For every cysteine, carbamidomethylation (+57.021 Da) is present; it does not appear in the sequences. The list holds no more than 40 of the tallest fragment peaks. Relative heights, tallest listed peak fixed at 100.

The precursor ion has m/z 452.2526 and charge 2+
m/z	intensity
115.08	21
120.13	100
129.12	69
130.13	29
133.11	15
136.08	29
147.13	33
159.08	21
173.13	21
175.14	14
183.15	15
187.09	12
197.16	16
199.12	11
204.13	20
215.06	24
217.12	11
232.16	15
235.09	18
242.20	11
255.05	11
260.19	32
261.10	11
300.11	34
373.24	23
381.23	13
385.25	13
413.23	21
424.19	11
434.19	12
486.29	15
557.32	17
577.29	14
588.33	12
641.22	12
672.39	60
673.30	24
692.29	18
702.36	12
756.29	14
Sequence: ACN[+0.9840]ALLLK (confident, 99%)
Mods: deamidation on N3; Chemical formula: C39H70N10O12S; Theoretical neutral mass: 902.4895 Da; Precursor error: +1.2 ppm; Explained intensity: 36%; Bond coverage: 6 of 7; Protein: Enolase (ENO, A0A509AQ68); Position in protein: 349-356; Taxon: Plasmodium berghei; Precursor neutral mass: 902.491 Da
Peak assignments: 147.13 (y1+) | 260.19 (y2+) | 373.24 (y3+) | 486.29 (y4+) | 557.32 (y5+) | 672.39 (y6+) | 232.16 (b2+) | 129.12 (y1-H2O+) | 242.20 (y2-H2O+) | 204.13 (a2+) | 673.30 (y6+ isotope)

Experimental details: The sample was taken from Plasmodium berghei anka. Experimental condition: strain: ANKA. Fragment m/z values are accurate only to about 0.5.